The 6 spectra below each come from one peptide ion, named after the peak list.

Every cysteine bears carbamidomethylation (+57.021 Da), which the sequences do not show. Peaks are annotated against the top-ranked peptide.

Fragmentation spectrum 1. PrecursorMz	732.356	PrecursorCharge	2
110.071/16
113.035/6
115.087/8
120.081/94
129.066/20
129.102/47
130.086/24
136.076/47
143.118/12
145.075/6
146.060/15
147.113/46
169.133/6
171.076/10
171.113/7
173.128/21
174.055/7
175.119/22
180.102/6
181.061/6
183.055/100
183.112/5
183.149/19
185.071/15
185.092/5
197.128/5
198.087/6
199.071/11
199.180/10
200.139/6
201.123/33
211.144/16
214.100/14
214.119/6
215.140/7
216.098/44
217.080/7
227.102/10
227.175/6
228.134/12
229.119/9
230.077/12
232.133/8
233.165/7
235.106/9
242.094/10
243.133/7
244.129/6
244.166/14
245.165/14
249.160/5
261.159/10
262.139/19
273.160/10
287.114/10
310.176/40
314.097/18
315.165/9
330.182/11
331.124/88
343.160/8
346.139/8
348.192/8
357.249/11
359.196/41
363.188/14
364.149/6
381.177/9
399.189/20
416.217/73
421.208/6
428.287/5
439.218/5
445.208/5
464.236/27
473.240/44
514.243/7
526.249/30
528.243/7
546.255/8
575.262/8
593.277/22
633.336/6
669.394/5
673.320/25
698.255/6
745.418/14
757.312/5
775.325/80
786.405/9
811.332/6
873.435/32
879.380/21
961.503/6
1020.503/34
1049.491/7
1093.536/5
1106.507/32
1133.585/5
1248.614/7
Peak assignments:
y1	147.113
y2	310.176
y3	439.218
y4	526.249
y5	673.320
y6	786.405
y7	873.435
y8	1020.503
y9	1133.585
y10	1248.614
b2	216.098
b3	331.124
y1-H2O	129.102
y1-NH3	130.086
y3-H2O	421.208
b2-H2O	198.087
b2-NH3	199.071
b3-NH3	314.097
int. LFS-H2O	330.182
int. NDL	343.160
int. FSE-H2O	346.139
int. LFS	348.192
int. FSE	364.149
immonium F	120.081
immonium Y	136.076
Proposed peptides:
1. TNDLFSLFSEYK [99%]
Modified residues: none | Cleavages seen: 10 of 11

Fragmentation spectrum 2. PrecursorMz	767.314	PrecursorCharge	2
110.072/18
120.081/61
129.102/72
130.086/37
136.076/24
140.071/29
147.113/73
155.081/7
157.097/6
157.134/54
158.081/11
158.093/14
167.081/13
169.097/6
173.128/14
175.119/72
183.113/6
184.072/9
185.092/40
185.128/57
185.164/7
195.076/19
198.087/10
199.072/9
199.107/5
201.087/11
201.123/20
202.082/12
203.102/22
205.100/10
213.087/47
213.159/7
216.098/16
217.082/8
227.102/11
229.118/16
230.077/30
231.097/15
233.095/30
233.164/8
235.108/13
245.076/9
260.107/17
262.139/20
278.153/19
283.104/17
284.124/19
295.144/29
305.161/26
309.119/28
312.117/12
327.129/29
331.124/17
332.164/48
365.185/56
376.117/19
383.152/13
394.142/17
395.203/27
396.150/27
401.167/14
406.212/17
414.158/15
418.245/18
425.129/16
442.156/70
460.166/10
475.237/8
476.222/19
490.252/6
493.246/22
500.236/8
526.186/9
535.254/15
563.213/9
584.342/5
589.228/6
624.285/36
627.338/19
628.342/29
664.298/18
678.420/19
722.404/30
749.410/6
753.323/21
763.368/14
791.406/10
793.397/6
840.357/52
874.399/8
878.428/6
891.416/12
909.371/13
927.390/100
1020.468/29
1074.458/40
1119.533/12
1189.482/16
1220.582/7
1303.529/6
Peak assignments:
y1	147.113
y2	278.153
y3	365.185
y4	493.246
y5	624.285
y6	753.323
y7	840.357
y8	927.390
y9	1074.458
y10	1189.482
y11	1303.529
b2	231.097
b4	460.166
y1-H2O	129.102
y1-NH3	130.086
y4-H2O	475.237
y4-NH3	476.222
y8-H2O	909.371
b2-H2O	213.087
b3-H2O	327.129
b4-H2O	442.156
b5-H2O	589.228
a2	203.102
int. TND	331.124
immonium F	120.081
Proposed peptides:
1. ETNDFSSEMQSMK [99%]
Modified residues: none | Cleavages seen: 11 of 12

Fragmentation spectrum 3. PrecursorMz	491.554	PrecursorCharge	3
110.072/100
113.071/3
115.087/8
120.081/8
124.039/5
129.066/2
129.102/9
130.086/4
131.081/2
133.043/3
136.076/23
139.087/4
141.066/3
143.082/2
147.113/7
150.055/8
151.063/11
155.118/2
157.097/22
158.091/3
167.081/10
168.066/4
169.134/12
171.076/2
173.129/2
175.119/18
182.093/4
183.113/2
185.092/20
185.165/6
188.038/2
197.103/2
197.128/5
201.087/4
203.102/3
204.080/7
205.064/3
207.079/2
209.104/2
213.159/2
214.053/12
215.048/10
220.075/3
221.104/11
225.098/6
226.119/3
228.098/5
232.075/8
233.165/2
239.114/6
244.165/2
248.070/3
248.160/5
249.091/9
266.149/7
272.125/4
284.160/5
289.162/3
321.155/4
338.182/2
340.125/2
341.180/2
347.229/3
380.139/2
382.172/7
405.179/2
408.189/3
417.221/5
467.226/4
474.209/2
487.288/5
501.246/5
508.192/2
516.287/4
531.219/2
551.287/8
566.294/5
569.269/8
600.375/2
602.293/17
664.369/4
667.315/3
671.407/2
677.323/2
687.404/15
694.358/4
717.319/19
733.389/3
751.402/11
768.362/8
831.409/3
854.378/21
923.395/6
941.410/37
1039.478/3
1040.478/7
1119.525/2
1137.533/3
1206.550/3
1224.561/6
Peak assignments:
y1	175.119
y2	338.182
y3	501.246
y4	602.293
y5	717.319
y6	854.378
y7	941.410
y8	1040.478
y9	1137.533
y9²⁺	569.269
y10	1224.561
b2	249.091
y1-NH3	158.091
y2-NH3	321.155
y7-H2O	923.395
y9-H2O	1119.525
y10-H2O	1206.550
b2-CH4SO	185.092
b3-CH4SO	272.125
int. PV-CO	169.134
int. SH-CO	197.103
int. PV	197.128
int. SH	225.098
int. SPV-H2O	266.149
int. SPV	284.160
int. SHD	340.125
immonium H	110.072
immonium Y	136.076
Proposed peptides:
1. TM(ox)SPVSHDTYYR [99%]
Modified residues: oxidation on M2 | Cleavages seen: 10 of 11

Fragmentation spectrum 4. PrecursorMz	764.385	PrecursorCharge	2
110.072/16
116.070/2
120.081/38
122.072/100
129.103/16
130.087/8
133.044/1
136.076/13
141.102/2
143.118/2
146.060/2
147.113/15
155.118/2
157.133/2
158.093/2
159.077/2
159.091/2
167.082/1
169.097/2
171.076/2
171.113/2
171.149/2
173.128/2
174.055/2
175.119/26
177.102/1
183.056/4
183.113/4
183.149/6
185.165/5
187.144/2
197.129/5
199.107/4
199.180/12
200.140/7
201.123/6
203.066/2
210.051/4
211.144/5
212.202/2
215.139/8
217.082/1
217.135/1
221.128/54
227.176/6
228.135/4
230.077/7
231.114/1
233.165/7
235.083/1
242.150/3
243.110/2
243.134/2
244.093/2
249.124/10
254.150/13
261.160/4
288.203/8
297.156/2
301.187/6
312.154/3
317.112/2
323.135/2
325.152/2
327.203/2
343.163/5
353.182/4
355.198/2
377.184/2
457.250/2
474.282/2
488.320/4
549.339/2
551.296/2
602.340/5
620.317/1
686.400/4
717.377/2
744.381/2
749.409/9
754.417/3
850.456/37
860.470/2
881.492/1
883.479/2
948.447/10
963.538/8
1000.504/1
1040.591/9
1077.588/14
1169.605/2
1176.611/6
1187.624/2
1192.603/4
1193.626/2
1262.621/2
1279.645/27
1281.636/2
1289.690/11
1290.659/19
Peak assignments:
y1	175.119
y2	288.203
y3	474.282
y4	602.340
y5	749.409
y6	850.456
y7	963.538
y8	1077.588
y9	1192.603
y10	1279.645
b2	249.124
y1-NH3	158.093
y10-NH3	1262.621
b2-H2O	231.114
a2	221.128
int. SDN	317.112
int. DNI	343.163
int. TFQ	377.184
immonium F	120.081
immonium W	159.091
Proposed peptides:
1. TFSDNITFQWLR [99%]
Modified residues: none | Cleavages seen: 10 of 11

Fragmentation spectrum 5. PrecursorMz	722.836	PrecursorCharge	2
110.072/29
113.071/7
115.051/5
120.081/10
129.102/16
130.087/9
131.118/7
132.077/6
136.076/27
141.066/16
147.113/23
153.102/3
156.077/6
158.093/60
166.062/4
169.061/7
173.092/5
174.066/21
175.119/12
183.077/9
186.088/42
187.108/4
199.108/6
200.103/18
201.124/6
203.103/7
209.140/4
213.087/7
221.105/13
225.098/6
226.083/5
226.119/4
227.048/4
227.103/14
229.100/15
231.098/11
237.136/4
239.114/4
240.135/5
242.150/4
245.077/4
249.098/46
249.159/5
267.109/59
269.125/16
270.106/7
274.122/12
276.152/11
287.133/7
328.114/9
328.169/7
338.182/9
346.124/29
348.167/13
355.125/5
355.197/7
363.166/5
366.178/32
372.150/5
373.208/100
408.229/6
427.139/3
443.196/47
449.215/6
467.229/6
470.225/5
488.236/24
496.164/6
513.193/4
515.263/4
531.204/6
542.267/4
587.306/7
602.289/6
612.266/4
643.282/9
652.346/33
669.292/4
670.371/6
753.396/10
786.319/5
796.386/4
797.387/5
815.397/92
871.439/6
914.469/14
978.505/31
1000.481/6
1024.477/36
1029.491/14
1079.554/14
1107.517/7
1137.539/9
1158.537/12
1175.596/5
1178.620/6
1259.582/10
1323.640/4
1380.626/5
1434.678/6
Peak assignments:
y1	147.113
y2	276.152
y3	373.208
y4	488.236
y5	587.306
y7	815.397
y8	914.469
y9	1029.491
y10	1158.537
y11	1259.582
b2	186.088
b3	287.133
b5	531.204
y1-H2O	129.102
y1-NH3	130.087
y3-H2O	355.197
y4-H2O	470.225
y7-H2O	797.387
b2-NH3	169.061
b3-H2O	269.125
b3-NH3	270.106
b5-H2O	513.193
b6-H2O	612.266
a2	158.093
int. TED-H2O	328.114
int. VPM	328.169
int. TED	346.124
int. DVPM	443.196
int. PMVDPE	669.292
Proposed peptides:
1. NATEDVPMVDPEK [99%]
Modified residues: none | Cleavages seen: 10 of 12

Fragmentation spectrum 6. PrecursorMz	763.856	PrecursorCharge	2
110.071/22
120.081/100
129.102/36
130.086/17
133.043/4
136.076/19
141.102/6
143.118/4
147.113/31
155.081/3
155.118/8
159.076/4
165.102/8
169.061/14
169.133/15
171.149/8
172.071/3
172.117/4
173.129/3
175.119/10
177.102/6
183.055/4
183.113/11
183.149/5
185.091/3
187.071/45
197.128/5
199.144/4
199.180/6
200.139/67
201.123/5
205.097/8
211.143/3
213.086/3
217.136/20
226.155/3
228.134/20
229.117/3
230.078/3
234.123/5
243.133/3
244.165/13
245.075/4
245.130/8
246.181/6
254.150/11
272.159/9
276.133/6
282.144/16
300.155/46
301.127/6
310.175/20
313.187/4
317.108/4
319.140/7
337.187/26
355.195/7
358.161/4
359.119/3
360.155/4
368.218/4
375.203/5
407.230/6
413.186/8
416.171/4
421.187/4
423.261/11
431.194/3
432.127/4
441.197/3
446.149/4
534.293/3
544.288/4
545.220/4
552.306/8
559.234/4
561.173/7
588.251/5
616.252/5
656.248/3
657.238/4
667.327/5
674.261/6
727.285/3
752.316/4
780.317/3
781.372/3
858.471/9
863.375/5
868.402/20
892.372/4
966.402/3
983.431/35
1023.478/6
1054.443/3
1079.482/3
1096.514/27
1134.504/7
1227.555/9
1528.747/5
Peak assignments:
y1	147.113
y2	310.175
y3	423.261
y4	552.306
y5	667.327
y6	781.372
y7	868.402
y8	983.431
y9	1096.514
y10	1227.555
b2	187.071
b3	300.155
b4	431.194
y1-H2O	129.102
y1-NH3	130.086
y4-H2O	534.293
y8-NH3	966.402
y9-NH3	1079.482
b2-H2O	169.061
b3-H2O	282.144
b4-H2O	413.186
a2	159.076
a3	272.159
int. DSN	317.108
int. DEL	358.161
int. NDE	359.119
int. MLD	360.155
int. SNDE	446.149
immonium Y	136.076
Proposed peptides:
1. EGLMLDSNDELYK [99%]
Modified residues: none | Cleavages seen: 11 of 12

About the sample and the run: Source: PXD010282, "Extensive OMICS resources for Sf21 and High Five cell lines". The study's record names Spodoptera frugiperda and Trichoplusia ni. Protease used: trypsin. Multiply charged fragments may be listed at their singly charged m/z, since the data were charge-deconvoluted.